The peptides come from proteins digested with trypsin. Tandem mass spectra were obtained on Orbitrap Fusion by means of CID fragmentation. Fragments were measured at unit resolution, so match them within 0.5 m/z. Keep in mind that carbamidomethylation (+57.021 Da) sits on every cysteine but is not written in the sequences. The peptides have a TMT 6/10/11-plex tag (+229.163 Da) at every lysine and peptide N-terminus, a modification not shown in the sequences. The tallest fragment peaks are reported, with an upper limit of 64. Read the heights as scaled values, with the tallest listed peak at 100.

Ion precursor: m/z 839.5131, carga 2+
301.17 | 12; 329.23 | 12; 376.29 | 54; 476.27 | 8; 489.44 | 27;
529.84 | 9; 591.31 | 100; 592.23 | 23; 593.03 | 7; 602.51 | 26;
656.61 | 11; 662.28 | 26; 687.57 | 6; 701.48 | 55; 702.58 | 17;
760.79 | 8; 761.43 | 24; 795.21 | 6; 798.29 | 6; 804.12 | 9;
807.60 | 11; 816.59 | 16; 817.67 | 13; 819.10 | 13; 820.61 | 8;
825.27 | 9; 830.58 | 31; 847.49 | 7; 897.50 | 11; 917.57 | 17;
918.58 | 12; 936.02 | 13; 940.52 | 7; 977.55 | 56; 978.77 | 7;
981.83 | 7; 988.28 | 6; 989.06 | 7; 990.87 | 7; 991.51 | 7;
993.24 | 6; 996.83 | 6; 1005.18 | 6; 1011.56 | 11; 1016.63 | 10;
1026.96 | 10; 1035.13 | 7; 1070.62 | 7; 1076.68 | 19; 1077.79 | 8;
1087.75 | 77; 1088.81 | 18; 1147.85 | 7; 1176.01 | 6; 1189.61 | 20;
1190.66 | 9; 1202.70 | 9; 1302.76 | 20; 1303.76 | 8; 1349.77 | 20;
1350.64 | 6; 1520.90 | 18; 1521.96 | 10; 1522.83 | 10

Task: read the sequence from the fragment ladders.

The precursor ion at m/z 839.5131 carries charge 2+, so its neutral mass is 1677.012 Da.

We read the y series from the C-terminus, starting from water plus a proton (19.018):
y1 376.29: +357.27 = K(+229.16)
y2 489.44: +113.15 = L/I
y3 602.51: +113.07 = L/I
y4 701.48: +98.97 = V
y5 816.59: +115.11 = D
y6 917.57: +100.98 = T
y7 1016.63: +99.06 = V
y8 1087.75: +71.12 = A
y9 1202.70: +114.95 = D
y10 1349.77: +147.07 = F
Gap from the last y ion to MH+: 328.25 = V with the terminal +229.16

b ions read from the N-terminal end; the starting point is a proton (1.007):
b1 329.23: +328.22 = V with the terminal +229.16
b2 476.27: +147.04 = F
b3 591.31: +115.04 = D
b4 662.28: +70.97 = A
b5 761.43: +99.15 = V
b7 977.55: +216.12 = a gap (could be D + T, or E + S, in either order)
b8 1076.68: +99.13 = V
b9 1189.61: +112.93 = L/I
b10 1302.76: +113.15 = L/I
Delta (MH+ - H2O - last b): 357.25 = K(+229.16)

Record: peptide VFDAVTDVIIK, matched; mass 1677.012 Da, calculated. Caveat: nothing in these steps tells L from I.

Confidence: almost certain, 99%
Explained peaks:
mz,ion
301.17,a1
329.23,b1
376.29,y1
476.27,b2
489.44,y2
591.31,b3
592.23,b3 isotope
602.51,y3
662.28,b4
701.48,y4
702.58,y4 isotope
761.43,b5
816.59,y5
830.58,prec-H2O^2
917.57,y6
918.58,y6 isotope
977.55,b7
1016.63,y7
1070.62,y8-NH3
1076.68,b8
1077.79,b8 isotope
1087.75,y8
1088.81,y8 isotope
1189.61,b9
1190.66,b9 isotope
1202.70,y9
1302.76,b10
1303.76,b10 isotope
1349.77,y10
1350.64,y10 isotope